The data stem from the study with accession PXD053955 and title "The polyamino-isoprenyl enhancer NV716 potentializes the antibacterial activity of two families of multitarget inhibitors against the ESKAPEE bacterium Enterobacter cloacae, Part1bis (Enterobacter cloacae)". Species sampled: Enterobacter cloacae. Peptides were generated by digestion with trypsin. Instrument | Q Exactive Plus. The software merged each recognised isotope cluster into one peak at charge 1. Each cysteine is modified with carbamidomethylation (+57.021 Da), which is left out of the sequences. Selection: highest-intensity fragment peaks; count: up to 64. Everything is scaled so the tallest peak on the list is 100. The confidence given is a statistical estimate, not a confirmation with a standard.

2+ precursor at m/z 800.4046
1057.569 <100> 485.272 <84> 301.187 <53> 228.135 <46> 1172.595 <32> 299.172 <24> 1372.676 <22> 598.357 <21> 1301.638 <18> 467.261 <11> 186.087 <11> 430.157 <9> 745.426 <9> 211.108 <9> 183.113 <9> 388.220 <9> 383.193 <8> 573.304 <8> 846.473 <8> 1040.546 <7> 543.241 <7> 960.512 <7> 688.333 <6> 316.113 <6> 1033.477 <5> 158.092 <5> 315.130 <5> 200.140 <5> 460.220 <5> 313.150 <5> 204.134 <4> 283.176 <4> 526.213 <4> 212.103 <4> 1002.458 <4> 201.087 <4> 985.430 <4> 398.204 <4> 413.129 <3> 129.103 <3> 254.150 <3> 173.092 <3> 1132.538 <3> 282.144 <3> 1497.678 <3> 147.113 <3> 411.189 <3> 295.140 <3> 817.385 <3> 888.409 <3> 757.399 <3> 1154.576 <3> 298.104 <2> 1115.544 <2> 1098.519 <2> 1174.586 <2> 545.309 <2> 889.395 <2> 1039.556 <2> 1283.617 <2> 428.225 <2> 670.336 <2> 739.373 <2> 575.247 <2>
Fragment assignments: y10 = 1057.569; y5 = 485.272; y3 = 301.187; b2 = 228.135; y11 = 1172.595; b3 = 299.172; y13 = 1372.676; y6 = 598.357; y12 = 1301.638; y5-H2O = 467.261; internal NA = 186.087; internal NAED = 430.157; y7 = 745.426; b2-NH3 = 211.108; y4 = 388.220; internal PNTFL = 573.304; y8 = 846.473; y10-NH3 = 1040.546; b5 = 543.241; y9 = 960.512; internal AED = 316.113; internal NA-CO = 158.092; internal NAE = 315.130; a2 = 200.140; internal PNTF = 460.220; internal PNT = 313.150; y2 = 204.134; y3-H2O = 283.176; b5-NH3 = 526.213; internal PN = 212.103; b9 = 1002.458; internal AE = 201.087; b9-NH3 = 985.430; y1-H2O = 129.103; internal AE-CO = 173.092; b3-NH3 = 282.144; y1 = 147.113; b4-NH3 = 411.189; internal PNT-H2O = 295.140; y11-H2O = 1154.576; internal AED-H2O = 298.104; b10 = 1115.544; b10-NH3 = 1098.519; y10-H2O = 1039.556; y12-H2O = 1283.617
Possible sequences: {"INAEDPNTFLPSPGK": "confident"}
Elemental formula: C71H110N18O24 | Theoretical neutral mass: 1598.7940 Da | Precursor mass error: +0.4 ppm | Share of listed intensity explained: 90% | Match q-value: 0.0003 | Residues whose order the peaks leave open: I1-N2